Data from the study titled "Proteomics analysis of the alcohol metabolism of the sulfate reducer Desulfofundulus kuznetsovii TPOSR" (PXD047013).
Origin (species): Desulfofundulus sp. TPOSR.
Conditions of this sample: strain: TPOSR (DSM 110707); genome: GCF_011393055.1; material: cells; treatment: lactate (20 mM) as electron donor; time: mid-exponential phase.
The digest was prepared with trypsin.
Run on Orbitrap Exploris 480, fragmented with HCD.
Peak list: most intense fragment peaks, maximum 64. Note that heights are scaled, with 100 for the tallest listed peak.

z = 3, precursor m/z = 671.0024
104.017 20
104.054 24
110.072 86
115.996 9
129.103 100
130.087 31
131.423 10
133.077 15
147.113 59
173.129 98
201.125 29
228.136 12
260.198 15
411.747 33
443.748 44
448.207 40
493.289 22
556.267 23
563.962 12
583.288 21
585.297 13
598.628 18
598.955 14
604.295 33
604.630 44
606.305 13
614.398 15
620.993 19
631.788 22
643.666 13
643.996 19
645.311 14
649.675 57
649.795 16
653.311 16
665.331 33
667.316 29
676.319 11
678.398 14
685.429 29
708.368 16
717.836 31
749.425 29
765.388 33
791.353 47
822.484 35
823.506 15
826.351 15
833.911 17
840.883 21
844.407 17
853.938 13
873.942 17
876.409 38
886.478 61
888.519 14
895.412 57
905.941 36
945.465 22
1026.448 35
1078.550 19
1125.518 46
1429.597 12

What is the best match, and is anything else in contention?
SLGSHNANNMVHATM[+15.9949]VALK, secure

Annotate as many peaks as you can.
ion	m/z
y1	147.113
y2	260.198
y6	678.398
y7	749.425
y8	886.478
y8^2	443.748
y9^2	493.289
y13^2	708.368
y14^2	765.388
y15^2	833.911
y17^2	905.941
y17^3	604.295
b2	201.125
b7	667.316
b9	895.412
b9^2	448.207
b10	1026.448
b11	1125.518
b12^2	631.788
b14^2	717.836
b15^2	791.353
b16^2	840.883
b17^2	876.409
y1-H2O	129.103
y1-NH3	130.087
y7-CH4SO	685.429
y8-CH4SO	822.484
y8-CH4SO^2	411.747
y17-CH4SO^2	873.942
a2	173.129
precursor-CH4SO^3	649.675
precursor-NH3^3	665.331
imm. M	104.054
imm. H	110.072
y17^3 13C	604.630